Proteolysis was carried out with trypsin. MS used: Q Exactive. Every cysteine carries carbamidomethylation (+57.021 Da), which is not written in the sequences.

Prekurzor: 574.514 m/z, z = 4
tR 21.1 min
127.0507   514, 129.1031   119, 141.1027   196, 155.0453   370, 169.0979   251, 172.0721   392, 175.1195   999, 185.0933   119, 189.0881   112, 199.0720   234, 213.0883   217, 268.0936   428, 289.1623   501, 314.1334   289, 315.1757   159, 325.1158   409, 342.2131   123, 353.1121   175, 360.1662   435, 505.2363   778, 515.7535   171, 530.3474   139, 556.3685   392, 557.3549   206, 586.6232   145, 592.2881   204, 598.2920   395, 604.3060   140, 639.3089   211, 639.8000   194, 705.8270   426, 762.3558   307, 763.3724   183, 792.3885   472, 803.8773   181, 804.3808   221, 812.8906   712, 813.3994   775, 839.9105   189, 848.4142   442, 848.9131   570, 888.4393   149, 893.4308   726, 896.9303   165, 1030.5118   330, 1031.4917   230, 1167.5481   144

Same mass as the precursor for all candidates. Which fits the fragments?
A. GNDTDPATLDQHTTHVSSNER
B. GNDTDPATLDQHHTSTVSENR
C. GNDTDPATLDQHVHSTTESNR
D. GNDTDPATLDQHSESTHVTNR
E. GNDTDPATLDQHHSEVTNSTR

Option B, GNDTDPATLDQHHTSTVSENR. Matches among the b and y ions: 11 for A, 15 for B, 12 for C, 11 for D and 11 for E.

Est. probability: 99%
Annotated peaks: 175.12 is y1, 289.16 is y2, 505.24 is y4, 604.31 is y5, 792.39 is y7, 893.43 is y8, 515.75 is y9(2+), 1167.55 is y10, 705.83 is y12(2+), 762.36 is y13(2+), 812.89 is y14(2+), 848.41 is y15(2+), 896.93 is y16(2+), 598.29 is y16(3+), 172.07 is b2, 639.31 is y11-H2O(2+), 639.80 is y11-NH3(2+), 803.88 is y14-H2O(2+), 804.38 is y14-NH3(2+), 155.05 is b2-NH3, 141.10 is internal PA-CO, 169.10 is internal PA, 185.09 is internal DP-CO, 189.09 is internal TS, 213.09 is internal DP, 314.13 is internal TDP, 813.40 is y14(2+) iso1, 848.91 is y15(2+) iso1